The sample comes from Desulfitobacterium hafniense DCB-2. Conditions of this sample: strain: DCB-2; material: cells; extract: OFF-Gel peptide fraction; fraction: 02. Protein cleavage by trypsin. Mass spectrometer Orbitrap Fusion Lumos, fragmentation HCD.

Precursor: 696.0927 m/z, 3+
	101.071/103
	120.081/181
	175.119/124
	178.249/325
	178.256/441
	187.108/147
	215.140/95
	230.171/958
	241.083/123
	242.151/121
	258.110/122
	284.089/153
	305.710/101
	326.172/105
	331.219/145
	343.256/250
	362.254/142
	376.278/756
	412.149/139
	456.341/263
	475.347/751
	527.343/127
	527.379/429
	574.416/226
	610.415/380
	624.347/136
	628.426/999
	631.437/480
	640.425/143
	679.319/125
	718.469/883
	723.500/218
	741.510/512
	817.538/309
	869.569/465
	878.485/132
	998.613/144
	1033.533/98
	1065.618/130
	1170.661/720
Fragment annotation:
376.278  y1+ +K(tmt)
475.347  y2+ +V
574.416  y3+ +V
631.437  y4+ +G
718.469  y5+ +S
817.538  y6+ +V
343.256  b1+ +(tmt)-L
456.341  b2+ +L
527.379  b3+ +A
628.426  b4+ +T
741.510  b5+ +L
869.569  b6+ +Q
998.613  b7+ +E
1170.661  b9+ +GD
610.415  b4-H2O+
723.500  b5-H2O+
187.108  internal VS
215.140  internal TL
242.151  internal LQ
258.110  internal QE
101.071  immonium Q
230.171  cleaved tag
Hits:
- (tmt)-LLATLQEGDVVSGVVK(tmt), 0.99
Formula: C88[13C]8H166N20[15N]2O28
Mass error: +5.3 ppm
Explained intensity: 76%
Cleavages seen: 14 of 15
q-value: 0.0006
Taxon: Desulfitobacterium hafniense
Stretches of unproven order: G8-D9